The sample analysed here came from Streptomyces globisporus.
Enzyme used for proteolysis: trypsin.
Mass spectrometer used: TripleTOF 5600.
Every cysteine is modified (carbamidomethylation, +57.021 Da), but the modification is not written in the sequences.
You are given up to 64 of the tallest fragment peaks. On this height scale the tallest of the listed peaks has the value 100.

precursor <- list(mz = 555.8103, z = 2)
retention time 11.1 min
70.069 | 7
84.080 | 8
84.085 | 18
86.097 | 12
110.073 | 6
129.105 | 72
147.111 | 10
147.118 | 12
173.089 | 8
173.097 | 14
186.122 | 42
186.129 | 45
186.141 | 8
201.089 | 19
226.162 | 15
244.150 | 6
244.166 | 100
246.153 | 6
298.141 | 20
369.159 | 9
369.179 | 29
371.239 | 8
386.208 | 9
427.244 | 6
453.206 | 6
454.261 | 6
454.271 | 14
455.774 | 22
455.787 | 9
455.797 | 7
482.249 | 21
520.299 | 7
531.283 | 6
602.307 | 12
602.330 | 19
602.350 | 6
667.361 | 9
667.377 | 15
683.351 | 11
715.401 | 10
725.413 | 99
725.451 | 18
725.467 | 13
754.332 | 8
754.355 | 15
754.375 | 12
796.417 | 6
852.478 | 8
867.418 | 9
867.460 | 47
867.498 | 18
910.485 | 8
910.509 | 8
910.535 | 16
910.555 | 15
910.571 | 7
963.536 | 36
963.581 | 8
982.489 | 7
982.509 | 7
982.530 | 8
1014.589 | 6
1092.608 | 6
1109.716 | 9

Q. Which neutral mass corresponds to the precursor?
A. Mass (neutral) 1109.606 Da, computed as (m/z − 1.00728) × 2.

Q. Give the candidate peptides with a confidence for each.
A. AEGKPEAALPK (0.99)

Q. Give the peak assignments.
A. 84.08 -> immonium K-NH3 | 86.10 -> immonium L/I | 147.11 -> y1 | 173.09 -> a2 | 201.09 -> b2 | 244.17 -> y2 | 298.14 -> b6-NH3++ | 369.18 -> b4-NH3 | 386.21 -> b4 | 455.77 -> y9++ | 520.30 -> y10++ | 725.41 -> y7 | 754.38 -> b8 | 867.46 -> b9 | 910.54 -> y9

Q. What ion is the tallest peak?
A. Peak at m/z 244.166, assigned y2: the last 2 residues (PK), charge 1+.

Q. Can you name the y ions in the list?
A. y1, y2, y7, y9 and y10.

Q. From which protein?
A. Elongation factor Ts (tsf, A0ABM9GP53), residues 219 to 229.